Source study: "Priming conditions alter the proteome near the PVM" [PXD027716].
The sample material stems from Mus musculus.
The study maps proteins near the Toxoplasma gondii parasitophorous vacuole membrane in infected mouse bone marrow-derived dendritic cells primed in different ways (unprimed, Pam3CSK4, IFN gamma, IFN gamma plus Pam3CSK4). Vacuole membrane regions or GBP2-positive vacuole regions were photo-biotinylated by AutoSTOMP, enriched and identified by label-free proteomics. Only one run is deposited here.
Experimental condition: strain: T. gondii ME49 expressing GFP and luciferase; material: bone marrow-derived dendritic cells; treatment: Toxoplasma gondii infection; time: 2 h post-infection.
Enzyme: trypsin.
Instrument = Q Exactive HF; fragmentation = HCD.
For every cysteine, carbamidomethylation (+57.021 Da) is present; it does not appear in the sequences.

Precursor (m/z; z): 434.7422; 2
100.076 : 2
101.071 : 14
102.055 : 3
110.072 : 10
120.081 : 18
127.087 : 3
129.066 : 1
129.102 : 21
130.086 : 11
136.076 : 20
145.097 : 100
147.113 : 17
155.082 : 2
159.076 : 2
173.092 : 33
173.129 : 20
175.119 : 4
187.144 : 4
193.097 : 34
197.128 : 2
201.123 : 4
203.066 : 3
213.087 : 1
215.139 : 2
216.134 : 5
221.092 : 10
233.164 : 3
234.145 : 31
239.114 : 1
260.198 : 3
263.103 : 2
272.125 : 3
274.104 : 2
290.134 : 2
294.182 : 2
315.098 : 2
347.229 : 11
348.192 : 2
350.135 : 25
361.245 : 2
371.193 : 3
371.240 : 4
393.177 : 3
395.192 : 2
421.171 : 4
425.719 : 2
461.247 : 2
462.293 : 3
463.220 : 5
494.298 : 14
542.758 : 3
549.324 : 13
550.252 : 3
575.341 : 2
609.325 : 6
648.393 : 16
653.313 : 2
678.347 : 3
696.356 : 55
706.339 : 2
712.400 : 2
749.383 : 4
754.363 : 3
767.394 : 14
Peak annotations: 129.102 [y1-H2O]; 130.086 [y1-NH3]; 136.076 [imm. Y]; 147.113 [y1]; 193.097 [a2]; 221.092 [b2]; 260.198 [y2]; 272.125 [int STT-H2O]; 290.134 [int STT]; 361.245 [y3]; 462.293 [y4]; 549.324 [y5]; 648.393 [y6]
First choice: GYVSTTIK
Confidence: very strong
Formula: C39H65N9O13 | Calculated monoisotopic mass: 867.4702 Da | Intensity explained: 26% | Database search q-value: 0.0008 | Source protein: Signal transducer and transcription activator 6 (Stat6, P52633) | Position in protein: 640-647 | Organism: Mus musculus | Neutral mass: 867.470 Da
Further peaks fit a co-eluting peptide: TASDFISK, 2+, precursor 434.72. Ions: 173.092 [b2]; 234.145 [y2]; 347.229 [y3]; 494.298 [y4]; 609.325 [y5]; 696.356 [y6]; 767.394 [y7]